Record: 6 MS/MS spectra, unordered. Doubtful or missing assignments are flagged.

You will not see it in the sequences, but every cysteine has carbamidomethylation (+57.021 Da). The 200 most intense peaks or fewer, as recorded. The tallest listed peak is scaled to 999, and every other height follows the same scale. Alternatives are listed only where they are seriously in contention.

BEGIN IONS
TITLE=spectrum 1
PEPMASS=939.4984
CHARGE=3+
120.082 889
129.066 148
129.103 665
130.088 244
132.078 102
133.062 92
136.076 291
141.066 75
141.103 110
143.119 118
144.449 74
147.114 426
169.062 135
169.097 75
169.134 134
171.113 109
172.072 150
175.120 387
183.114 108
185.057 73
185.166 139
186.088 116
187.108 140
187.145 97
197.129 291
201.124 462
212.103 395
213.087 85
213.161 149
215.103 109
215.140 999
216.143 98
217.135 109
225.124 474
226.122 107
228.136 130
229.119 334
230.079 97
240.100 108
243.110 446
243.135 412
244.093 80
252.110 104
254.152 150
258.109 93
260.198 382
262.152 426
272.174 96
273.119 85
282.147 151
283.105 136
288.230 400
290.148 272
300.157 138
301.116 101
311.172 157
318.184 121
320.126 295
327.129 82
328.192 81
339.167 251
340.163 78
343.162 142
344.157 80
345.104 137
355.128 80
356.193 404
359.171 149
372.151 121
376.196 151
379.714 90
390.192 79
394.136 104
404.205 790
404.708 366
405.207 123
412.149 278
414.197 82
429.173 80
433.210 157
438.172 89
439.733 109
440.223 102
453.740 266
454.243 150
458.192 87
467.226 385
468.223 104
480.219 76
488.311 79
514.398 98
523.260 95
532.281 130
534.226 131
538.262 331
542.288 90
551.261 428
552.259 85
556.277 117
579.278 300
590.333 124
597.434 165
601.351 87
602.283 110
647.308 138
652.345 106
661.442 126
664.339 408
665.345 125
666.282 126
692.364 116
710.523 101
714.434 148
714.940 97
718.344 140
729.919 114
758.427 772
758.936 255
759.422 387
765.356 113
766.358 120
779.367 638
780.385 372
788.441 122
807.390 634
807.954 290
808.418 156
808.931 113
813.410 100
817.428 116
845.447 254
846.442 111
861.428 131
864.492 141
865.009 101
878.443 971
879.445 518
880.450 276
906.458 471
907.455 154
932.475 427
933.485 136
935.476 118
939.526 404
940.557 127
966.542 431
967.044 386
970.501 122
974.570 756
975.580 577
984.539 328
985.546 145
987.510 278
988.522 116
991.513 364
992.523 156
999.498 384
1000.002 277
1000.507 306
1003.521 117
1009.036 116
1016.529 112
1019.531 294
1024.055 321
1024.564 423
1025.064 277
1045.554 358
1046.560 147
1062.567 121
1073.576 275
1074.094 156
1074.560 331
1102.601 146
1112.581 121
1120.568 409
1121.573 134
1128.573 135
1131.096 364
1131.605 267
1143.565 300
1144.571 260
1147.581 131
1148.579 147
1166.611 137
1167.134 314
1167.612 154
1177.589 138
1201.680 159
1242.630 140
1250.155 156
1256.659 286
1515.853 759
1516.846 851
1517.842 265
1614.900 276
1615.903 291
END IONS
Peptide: ELGGQADVDGFLVGGAS(fo)LKPEFIDIIK, medium
Measured neutral mass: 2815.473 Da
Annotated peaks: 147.114 y1, 260.198 y2, 187.145 y3^2+, 488.311 y4, 974.570 y8, 729.919 y13^2+, 1515.853 y14, 758.427 y14^2+, 1614.900 y15, 807.954 y15^2+, 864.492 y16^2+, 966.542 y18^2+, 1024.055 y19^2+, 1073.576 y20^2+, 1131.096 y21^2+, 1166.611 y22^2+, 243.135 b2, 300.157 b3, 556.277 b6, 970.501 b20^2+, 129.103 y1-H2O, 130.088 y1-NH3, 1250.155 y24-H2O^2+, 225.124 b2-H2O, 282.147 b3-H2O, 339.167 b4-H2O, 467.226 b5-H2O, 538.262 b6-H2O, 215.140 a2, 186.088 int(GGA), 228.136 int(LGG), 243.110 int(GGQ), 244.093 int(GAS(fo)), 301.116 int(GGAS(fo)), 318.184 int(GFL), 320.126 int(DGF), 356.193 int(LGGQ), 372.151 int(GQAD), 414.197 int(QADV), 433.210 int(DGFL), 602.283 int(PEFID), 120.082 Imm-F, 216.143 a2 iso1, 967.044 y18^2+ iso1, 975.580 y8 iso1, 1024.564 y19^2+ iso1, 1025.064 y19^2+ iso2, 1131.605 y21^2+ iso1, 1516.846 y14 iso1, 1517.842 y14 iso2, 1615.903 y15 iso1

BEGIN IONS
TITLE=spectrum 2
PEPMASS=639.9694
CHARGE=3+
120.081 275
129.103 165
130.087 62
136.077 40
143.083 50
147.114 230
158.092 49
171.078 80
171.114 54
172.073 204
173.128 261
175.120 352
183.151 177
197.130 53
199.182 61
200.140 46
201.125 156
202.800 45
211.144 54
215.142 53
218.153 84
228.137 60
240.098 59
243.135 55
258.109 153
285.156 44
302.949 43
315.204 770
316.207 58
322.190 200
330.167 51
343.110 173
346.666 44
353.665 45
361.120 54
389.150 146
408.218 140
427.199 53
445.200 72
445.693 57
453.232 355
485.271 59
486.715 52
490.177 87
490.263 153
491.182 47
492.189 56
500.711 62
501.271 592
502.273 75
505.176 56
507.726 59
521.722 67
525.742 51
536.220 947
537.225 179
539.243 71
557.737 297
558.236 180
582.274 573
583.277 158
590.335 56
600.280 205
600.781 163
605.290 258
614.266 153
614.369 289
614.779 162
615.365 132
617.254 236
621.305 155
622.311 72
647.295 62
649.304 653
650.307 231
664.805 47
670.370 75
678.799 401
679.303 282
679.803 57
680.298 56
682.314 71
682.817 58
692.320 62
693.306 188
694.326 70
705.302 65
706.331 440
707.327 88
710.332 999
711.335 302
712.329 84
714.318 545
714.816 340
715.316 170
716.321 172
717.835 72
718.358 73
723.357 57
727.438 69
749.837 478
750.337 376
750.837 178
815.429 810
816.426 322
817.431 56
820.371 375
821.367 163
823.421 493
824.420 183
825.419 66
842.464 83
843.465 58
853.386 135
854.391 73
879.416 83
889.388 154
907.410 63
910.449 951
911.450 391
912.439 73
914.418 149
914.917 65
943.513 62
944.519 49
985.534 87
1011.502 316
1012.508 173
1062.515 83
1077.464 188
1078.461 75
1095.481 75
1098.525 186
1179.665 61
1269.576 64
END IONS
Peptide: M(ox)AST(-h2o)FIGNSTSIQEMFR, low; else M(ox)AS(-h2o)TFIGNSTSIQEMFR, low
Measured neutral mass: 1916.886 Da
Annotated peaks, taking the likeliest candidate: 175.120 y1, 322.190 y2, 453.232 y3, 582.274 y4, 710.332 y5, 823.421 y6, 910.449 y7, 1011.502 y8, 1098.525 y9, 1269.576 y11, 389.150 b4, 536.220 b5, 649.304 b6, 706.331 b7, 820.371 b8, 907.410 b9, 1095.481 b11, 158.092 y1-NH3, 692.320 y5-H2O, 693.306 y5-NH3, 346.666 y5-H2O^2+, 889.388 b9-H2O, 1077.464 b11-H2O, 143.083 int(ST(-h2o)-CO), 171.078 int(ST(-h2o)), 171.114 int(IG), 172.073 int(GN), 173.128 int(SI-CO), 201.125 int(SI), 240.098 int(QE-H2O), 258.109 int(QE), 285.156 int(IGN), 120.081 Imm-F, 537.225 b5 iso1, 583.277 y4 iso1, 650.307 b6 iso1, 711.335 y5 iso1, 821.367 b8 iso1, 824.420 y6 iso1, 825.419 y6 iso2, 911.450 y7 iso1, 1012.508 y8 iso1, 1078.461 b11-H2O iso1

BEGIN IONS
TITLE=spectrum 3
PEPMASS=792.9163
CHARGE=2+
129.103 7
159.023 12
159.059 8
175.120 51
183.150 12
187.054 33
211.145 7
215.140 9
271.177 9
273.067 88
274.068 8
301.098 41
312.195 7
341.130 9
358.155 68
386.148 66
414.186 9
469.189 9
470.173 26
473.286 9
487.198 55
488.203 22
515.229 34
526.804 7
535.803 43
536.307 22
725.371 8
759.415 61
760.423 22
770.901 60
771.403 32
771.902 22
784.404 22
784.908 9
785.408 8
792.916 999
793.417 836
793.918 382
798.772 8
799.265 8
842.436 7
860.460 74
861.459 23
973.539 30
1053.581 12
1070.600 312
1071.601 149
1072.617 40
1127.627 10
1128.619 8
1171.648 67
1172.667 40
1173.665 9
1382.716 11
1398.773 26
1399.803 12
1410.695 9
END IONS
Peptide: unidentified
Measured neutral mass: 1583.818 Da

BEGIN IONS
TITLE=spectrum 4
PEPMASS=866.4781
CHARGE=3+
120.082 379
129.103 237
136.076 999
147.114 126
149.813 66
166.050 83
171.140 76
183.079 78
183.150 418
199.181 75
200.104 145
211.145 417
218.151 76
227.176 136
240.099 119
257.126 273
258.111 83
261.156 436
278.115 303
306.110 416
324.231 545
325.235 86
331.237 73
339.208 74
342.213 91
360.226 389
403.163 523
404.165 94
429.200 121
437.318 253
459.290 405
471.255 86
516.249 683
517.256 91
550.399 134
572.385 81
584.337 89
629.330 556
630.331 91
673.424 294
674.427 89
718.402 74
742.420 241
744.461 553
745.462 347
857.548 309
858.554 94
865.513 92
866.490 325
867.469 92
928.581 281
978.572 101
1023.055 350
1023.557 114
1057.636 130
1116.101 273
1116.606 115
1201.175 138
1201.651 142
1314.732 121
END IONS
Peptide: (fo)-GGYPILIIAEDIEQEALATLVVNK, fairly high
Modified residues: formylation on the N-terminus | Mass error: +4.8 ppm | Measured neutral mass: 2596.412 Da | Stretches of unproven order: G1-Y3, I8-I12, E13-Q14
Annotated peaks: 147.114 y1, 261.156 y2, 360.226 y3, 459.290 y4, 572.385 y5, 673.424 y6, 744.461 y7, 857.548 y8, 928.581 y9, 1057.636 y10, 1314.732 y12, 306.110 b3, 403.163 b4, 516.249 b5, 629.330 b6, 742.420 b7, 129.103 y1-H2O, 342.213 y3-H2O, 584.337 y11-H2O^2+, 278.115 a3, 183.150 int(PI-CO), 199.181 int(IL-CO), 211.145 int(PI), 227.176 int(IL), 240.099 int(EQ-H2O), 258.111 int(EQ), 324.231 int(PIL), 429.200 int(IAED), 550.399 int(PILII), 136.076 Imm-Y, 325.235 int(PIL) iso1, 404.165 b4 iso1, 517.256 b5 iso1, 630.331 b6 iso1, 674.427 y6 iso1, 745.462 y7 iso1, 858.554 y8 iso1

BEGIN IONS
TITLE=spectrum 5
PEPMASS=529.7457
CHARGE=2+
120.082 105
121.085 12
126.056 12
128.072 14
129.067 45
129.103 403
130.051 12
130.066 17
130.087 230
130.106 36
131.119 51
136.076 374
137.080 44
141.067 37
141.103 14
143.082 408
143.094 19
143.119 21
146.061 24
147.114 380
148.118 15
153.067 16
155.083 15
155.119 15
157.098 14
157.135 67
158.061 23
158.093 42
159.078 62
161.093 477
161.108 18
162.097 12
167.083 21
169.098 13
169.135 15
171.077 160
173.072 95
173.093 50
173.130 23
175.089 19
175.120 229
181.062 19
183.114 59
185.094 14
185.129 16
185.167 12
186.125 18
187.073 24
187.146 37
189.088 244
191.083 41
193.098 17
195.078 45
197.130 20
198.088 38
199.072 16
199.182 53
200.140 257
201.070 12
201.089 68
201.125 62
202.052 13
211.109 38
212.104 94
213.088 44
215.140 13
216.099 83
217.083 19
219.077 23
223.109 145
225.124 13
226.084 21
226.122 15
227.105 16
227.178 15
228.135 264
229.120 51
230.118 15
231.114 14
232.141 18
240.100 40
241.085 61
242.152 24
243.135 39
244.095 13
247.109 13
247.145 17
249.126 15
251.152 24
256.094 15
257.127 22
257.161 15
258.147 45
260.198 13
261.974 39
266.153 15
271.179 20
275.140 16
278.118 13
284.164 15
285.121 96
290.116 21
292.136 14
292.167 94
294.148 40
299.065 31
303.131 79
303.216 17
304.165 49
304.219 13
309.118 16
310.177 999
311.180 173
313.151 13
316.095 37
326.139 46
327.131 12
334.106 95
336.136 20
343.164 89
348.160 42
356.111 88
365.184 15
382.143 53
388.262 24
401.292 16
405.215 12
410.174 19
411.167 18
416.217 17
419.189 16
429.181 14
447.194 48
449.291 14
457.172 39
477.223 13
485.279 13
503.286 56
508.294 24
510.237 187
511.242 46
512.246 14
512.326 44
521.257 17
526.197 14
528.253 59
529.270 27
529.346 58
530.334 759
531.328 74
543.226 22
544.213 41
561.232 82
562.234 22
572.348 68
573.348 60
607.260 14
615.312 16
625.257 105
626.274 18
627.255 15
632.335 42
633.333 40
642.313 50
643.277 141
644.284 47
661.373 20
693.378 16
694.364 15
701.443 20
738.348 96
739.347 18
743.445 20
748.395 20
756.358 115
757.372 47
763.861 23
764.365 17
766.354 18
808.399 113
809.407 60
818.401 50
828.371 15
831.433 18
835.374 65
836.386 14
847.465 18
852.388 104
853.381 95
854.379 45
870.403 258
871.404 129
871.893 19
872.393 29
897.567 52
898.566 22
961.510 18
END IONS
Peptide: STNLDW(diox)YK, fairly high
Modified residues: dioxidation on W6 | Mass error: +4.9 ppm | Measured neutral mass: 1057.477 Da | Stretches of unproven order: S1-T2, D5-W6
Annotated peaks: 147.114 y1, 310.177 y2, 643.277 y4, 756.358 y5, 870.403 y6, 189.088 b2, 303.131 b3, 416.217 b4, 129.103 y1-H2O, 130.087 y1-NH3, 292.167 y2-H2O, 510.237 y3-H2O, 625.257 y4-H2O, 738.348 y5-H2O, 852.388 y6-H2O, 853.381 y6-NH3, 477.223 y7-H2O^2+, 171.077 b2-H2O, 285.121 b3-H2O, 161.093 a2, 275.140 a3, 198.088 int(TN-H2O), 200.140 int(NL-CO), 201.125 int(LD-CO), 216.099 int(TN), 228.135 int(NL), 229.120 int(LD), 334.106 int(DW(diox)), 343.164 int(NLD), 382.143 int(W(diox)Y), 561.232 int(NLDW(diox)), 136.076 Imm-Y, 137.080 Imm-Y iso1, 148.118 y1 iso1, 162.097 a2 iso1, 311.180 y2 iso1, 511.242 y3-H2O iso1, 512.246 y3-H2O iso2, 562.234 int(NLDW(diox)) iso1, 644.284 y4 iso1, 739.347 y5-H2O iso1, 854.379 y6-NH3 iso1, 871.404 y6 iso1

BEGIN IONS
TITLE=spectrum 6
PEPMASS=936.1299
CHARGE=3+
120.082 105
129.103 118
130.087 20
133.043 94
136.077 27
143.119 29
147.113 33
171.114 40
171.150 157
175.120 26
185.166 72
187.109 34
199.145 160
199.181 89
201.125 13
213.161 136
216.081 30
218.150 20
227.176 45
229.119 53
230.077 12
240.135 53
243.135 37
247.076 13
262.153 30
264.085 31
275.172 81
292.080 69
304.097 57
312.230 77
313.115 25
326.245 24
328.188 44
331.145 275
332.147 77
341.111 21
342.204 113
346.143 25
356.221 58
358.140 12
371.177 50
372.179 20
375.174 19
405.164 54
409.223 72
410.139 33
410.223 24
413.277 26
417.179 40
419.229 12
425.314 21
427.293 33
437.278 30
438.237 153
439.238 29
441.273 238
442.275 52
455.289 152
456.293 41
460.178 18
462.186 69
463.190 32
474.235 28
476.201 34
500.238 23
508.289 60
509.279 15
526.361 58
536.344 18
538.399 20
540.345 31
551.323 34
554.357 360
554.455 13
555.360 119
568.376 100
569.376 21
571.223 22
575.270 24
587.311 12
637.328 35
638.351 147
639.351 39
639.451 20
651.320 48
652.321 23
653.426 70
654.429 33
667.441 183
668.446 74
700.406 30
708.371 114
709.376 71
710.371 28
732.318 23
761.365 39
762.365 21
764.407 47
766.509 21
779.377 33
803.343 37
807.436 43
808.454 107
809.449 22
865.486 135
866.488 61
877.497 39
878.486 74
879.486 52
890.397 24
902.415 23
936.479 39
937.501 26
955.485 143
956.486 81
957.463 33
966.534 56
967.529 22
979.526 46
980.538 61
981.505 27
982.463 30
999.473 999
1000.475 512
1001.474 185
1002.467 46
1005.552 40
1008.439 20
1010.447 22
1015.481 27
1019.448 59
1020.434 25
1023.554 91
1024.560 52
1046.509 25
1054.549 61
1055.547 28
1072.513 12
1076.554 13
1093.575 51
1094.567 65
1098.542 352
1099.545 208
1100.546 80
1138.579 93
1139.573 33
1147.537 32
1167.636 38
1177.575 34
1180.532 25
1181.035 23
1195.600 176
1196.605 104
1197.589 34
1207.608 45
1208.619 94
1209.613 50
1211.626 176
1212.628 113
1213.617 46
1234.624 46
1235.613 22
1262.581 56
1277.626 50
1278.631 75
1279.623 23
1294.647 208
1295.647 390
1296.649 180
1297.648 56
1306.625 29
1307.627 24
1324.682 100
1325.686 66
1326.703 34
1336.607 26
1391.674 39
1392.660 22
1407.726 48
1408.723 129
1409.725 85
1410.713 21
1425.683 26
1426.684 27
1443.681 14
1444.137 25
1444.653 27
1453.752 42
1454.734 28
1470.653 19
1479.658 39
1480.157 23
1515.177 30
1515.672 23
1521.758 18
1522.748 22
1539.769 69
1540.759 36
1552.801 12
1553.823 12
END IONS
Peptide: IIKDFM(ox)IQGGDFTEGN(deam)GTGGISIYGAK, high
Modified residues: oxidation on M6 and deamidation on N16 | Mass error: +5.3 ppm | Measured neutral mass: 2805.368 Da | Stretches of unproven order: K3-M6, G9-D11, T13-E14, G20-I21
Annotated peaks: 147.113 y1, 218.150 y2, 275.172 y3, 438.237 y4, 551.323 y5, 638.351 y6, 808.454 y8, 865.486 y9, 966.534 y10, 1023.554 y11, 1138.579 y12, 1195.600 y13, 1425.683 y15, 227.176 b2, 764.407 b6, 877.497 b7, 1005.552 b8, 1234.624 b11, 129.103 y1-H2O, 130.087 y1-NH3, 201.125 y2-NH3, 1177.575 y13-H2O, 1306.625 y14-H2O, 700.406 b6-CH4SO, 199.181 a2, 120.082 Imm-F, 136.077 Imm-Y, 439.238 y4 iso1, 639.351 y6 iso1, 866.488 y9 iso1, 967.529 y10 iso1, 1024.560 y11 iso1, 1139.573 y12 iso1, 1196.605 y13 iso1, 1307.627 y14-H2O iso1, 1426.684 y15 iso1

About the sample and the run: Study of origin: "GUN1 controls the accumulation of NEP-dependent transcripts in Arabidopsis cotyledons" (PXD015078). The sample derives from Arabidopsis thaliana. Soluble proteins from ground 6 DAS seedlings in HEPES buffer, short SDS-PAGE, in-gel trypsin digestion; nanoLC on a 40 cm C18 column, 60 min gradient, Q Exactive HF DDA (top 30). Protein digestion was performed with trypsin.